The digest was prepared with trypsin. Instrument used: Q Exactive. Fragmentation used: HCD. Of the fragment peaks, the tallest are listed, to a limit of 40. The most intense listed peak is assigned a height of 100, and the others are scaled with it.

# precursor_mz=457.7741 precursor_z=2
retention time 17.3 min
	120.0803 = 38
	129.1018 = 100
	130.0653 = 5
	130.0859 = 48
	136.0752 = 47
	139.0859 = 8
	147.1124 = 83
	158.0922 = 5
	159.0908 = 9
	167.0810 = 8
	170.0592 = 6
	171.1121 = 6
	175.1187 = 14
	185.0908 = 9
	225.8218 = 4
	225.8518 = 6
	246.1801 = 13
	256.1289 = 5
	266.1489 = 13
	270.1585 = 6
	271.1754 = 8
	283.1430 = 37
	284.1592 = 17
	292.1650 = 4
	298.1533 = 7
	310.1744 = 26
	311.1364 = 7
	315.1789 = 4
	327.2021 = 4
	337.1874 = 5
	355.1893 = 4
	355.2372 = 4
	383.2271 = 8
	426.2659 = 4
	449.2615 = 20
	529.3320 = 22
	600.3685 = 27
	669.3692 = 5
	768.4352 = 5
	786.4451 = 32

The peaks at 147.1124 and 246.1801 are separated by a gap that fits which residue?
That is a gap of 99.0677, so it matches valine (V) (residue mass 99.0684).

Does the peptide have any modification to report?
The answer is no.

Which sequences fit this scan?
#1 KWAPSVVK 0.99

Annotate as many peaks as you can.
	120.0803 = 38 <?>
	129.1018 = 100 <y1-H2O>
	130.0653 = 5 <?>
	130.0859 = 48 <y1-NH3>
	136.0752 = 47 <?>
	139.0859 = 8 <?>
	147.1124 = 83 <y1>
	158.0922 = 5 <?>
	159.0908 = 9 <immonium W>
	167.0810 = 8 <internal-PS-H2O>
	170.0592 = 6 <?>
	171.1121 = 6 <?>
	175.1187 = 14 <?>
	185.0908 = 9 <internal-PS>
	225.8218 = 4 <?>
	225.8518 = 6 <?>
	246.1801 = 13 <y2>
	256.1289 = 5 <internal-APS>
	266.1489 = 13 <internal-PSV-H2O>
	270.1585 = 6 <?>
	271.1754 = 8 <?>
	283.1430 = 37 <?>
	284.1592 = 17 <internal-PSV>
	292.1650 = 4 <?>
	298.1533 = 7 <b2-NH3>
	310.1744 = 26 <?>
	311.1364 = 7 <?>
	315.1789 = 4 <b2>
	327.2021 = 4 <?>
	337.1874 = 5 <?>
	355.1893 = 4 <?>
	355.2372 = 4 <?>
	383.2271 = 8 <internal-PSVV>
	426.2659 = 4 <?>
	449.2615 = 20 <prec-NH3^2>
	529.3320 = 22 <y5>
	600.3685 = 27 <y6>
	669.3692 = 5 <b6>
	768.4352 = 5 <b7>
	786.4451 = 32 <y7>